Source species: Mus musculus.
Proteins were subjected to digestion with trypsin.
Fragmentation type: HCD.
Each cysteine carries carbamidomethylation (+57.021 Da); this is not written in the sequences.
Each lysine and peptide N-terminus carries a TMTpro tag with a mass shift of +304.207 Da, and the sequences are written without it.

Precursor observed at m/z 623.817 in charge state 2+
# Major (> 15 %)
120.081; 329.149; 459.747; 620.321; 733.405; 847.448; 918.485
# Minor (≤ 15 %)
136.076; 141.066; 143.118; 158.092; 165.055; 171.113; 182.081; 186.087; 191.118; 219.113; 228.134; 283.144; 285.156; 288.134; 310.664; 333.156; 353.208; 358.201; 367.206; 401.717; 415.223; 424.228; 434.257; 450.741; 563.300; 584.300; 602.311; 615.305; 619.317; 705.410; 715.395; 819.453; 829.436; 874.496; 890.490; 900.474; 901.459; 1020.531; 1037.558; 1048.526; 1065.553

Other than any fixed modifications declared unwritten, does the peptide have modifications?
No, nothing to report.

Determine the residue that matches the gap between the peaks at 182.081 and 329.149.
The spacing comes out at 147.068. That corresponds to phenylalanine (F), residue mass 147.068.

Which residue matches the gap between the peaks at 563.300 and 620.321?
Between the peaks lies a gap of 57.021, matching glycine (G), for which the residue mass is 57.021.

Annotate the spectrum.
182.08 y1
329.15 y2
434.26 b1
563.30 b2
620.32 b3
733.41 b4
847.45 b5
918.49 b6
1065.55 b7
602.31 b3-H2O
715.40 b4-H2O
829.44 b5-H2O
900.47 b6-H2O
901.46 b6-NH3
1048.53 b7-NH3
705.41 a4
819.45 a5
890.49 a6
1037.56 a7
615.31 precursor-NH3²⁺
143.12 int(GL-CO)
158.09 int(NA-CO)
171.11 int(GL)
186.09 int(NA)
191.12 int(AF-CO)
219.11 int(AF)
228.13 int(LN)
285.16 int(GLN)
333.16 int(NAF)
120.08 F immonium
136.08 Y immonium

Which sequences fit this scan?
{"EEGLNAFY": 0.99}